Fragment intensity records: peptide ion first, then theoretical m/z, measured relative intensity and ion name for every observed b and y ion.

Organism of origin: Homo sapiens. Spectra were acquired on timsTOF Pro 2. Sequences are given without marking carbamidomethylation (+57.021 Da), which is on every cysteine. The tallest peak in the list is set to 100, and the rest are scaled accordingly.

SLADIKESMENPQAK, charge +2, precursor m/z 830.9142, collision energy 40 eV
1389.668   45 = y12, 1218.567   47 = b11, 1161.557   47 = y10, 1033.462   80 = y9, 904.419   58 = y8
844.441   89 = b8, 686.347   48 = y6, 557.304   92 = y5, 500.271   100 = b5, 443.261   89 = y4
387.187   61 = b4

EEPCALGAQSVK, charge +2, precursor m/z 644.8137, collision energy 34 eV
1030.535   43 = y10, 933.482   84 = y9, 773.452   100 = y8, 589.330   34 = y6, 532.309   86 = y5
259.092   98 = b2

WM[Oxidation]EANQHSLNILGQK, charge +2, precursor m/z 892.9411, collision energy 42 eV
1340.605   43 = b11, 1137.637   49 = y10, 1009.579   12 = y9, 913.362   32 = b7, 872.520   54 = y8
776.303   74 = b6, 648.245   74 = b5, 558.361   45 = y5, 445.277   49 = y4, 334.122   42 = b2
332.193   100 = y3

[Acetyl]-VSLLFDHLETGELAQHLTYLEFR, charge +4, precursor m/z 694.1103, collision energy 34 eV
1024.028   100 = b18++, 839.433   34 = y14++, 784.404   56 = b14++, 727.377   64 = y5, 599.311   79 = b10++
564.314   53 = y4